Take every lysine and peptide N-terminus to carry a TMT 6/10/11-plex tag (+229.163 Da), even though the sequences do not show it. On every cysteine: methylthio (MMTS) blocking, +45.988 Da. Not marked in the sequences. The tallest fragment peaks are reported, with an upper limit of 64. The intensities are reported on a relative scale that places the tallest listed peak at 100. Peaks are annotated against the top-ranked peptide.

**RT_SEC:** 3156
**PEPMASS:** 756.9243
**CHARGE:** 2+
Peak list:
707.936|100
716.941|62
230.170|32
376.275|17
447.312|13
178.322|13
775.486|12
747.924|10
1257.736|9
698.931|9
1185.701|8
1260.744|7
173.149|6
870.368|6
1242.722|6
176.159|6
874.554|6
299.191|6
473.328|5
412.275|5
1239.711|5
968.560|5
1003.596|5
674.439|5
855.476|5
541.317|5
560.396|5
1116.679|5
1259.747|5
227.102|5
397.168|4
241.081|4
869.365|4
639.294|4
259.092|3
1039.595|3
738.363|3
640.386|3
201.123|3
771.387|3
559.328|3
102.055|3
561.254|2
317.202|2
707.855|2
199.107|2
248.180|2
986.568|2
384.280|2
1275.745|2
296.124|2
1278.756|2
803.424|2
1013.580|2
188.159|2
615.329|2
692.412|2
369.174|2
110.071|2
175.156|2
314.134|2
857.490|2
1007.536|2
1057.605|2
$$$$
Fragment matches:
y1: 376.275
y2: 447.312
y3: 560.396
y4: 674.439
y5: 775.486
y6: 874.554
y7: 1003.596
y8: 1116.679
b1: 397.168
b3: 639.294
b4: 738.363
y7-NH3: 986.568
b2-H3PO4: 412.275
b3-H3PO4: 541.317
b4-H3PO4: 640.386
b6-H3PO4: 855.476
b7-H3PO4: 968.560
b8-H3PO4: 1039.595
a1: 369.174
precursor-H3PO4^2: 707.936
precursor-H2O^2: 747.924
internal VT: 201.123
imm(E): 102.055
tag ion: 230.170
Leading candidate: S(ph)LEVTNIAK
Confidence: 99%
Other contenders: none in contention
Modifications: phosphorylation on S1
Molecular formula: C58[13C]8H116N13[15N]2O22P
Calculated monoisotopic mass: 1511.8366 Da
Precursor mass error: -1.7 ppm
Explained intensity: 54%
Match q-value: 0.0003
Source protein: Titin (Ttn, A2ASS6)
Location: 25613-25621
Organism: Mus musculus

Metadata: Sample source (organism): Mus musculus. The sample: strain: C57BL/6J; material: quadriceps muscle; extract: TiO2 phosphopeptide enrichment (acetyl-lysine flow-through); sex: female; mixed groups: young, aged, aged + Corylin, pooled reference. Proteins were cut into peptides with trypsin. Tandem mass spectra were obtained on Orbitrap Fusion Lumos.